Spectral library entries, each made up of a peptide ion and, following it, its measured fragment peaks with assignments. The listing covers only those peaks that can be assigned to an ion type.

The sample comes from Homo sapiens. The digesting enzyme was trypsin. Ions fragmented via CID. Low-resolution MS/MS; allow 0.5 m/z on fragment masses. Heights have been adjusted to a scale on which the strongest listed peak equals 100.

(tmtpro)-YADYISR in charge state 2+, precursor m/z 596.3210
538.43[100] = y4
654.50[91] = b3
587.51[17] = precursor-H2O²⁺
930.68[14] = b5
539.32[13] = y4 M+1
817.62[12] = b4
1017.69[11] = b6
655.37[9] = b3 M+1
724.49[7] = y6
468.35[6] = b1
245.24[5] = y2-NH3
Reliability: very strong

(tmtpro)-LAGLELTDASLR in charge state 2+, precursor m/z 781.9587
446.40[100] = y4
418.45[54] = b1
1117.86[54] = b8
447.45[40] = y4 M+1
1145.84[39] = y11
659.58[31] = b4
1074.81[28] = y10
489.48[27] = b2
390.43[23] = a1
901.84[19] = b6
788.68[18] = b5
775.64[17] = y7
660.53[16] = b4 M+1
419.43[15] = b1 M+1
Reliability: very strong